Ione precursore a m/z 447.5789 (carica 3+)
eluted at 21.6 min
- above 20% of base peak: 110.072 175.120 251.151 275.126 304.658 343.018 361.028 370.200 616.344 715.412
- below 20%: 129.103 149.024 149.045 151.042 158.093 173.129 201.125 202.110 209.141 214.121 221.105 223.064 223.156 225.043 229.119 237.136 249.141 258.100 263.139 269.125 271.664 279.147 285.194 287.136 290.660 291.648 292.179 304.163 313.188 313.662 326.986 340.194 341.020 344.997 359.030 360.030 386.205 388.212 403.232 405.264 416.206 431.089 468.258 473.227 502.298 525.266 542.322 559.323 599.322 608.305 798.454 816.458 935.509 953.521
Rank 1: HHLHTVGGVVER
Est. probability: 99%
Modifications: none; Theoretical neutral mass: 1339.7109 Da; Mass error: +2.9 ppm; Source protein: RELT-like protein 1 (RELL1, Q8IUW5); Position in protein: 178-189; Order not shown by the fragments: none
Peak annotations:
616.344  y6
110.072  imm. H
370.200  b3-H2O
175.120  y1
251.151  HL internal
304.658  b5-H2O 2+
715.412  y7
275.126  b2
173.129  TV-CO internal
559.323  y5
403.232  y3
816.458  y8
223.156  HL-CO internal
313.662  b5 2+
935.509  y9-H2O
388.212  b3
386.205  y3-NH3
214.121  VGG internal
263.139  b4 2+
525.266  b4
287.136  y2-NH3
304.163  y2
468.258  y9-H2O 2+
953.521  y9
798.454  y8-H2O
229.119  VE internal
158.093  y1-NH3
608.305  b5-H2O
502.298  y4
313.188  VGGV internal
599.322  y6-NH3
201.125  TV internal

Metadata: Sample species: Homo sapiens. Fragmentation was done with HCD.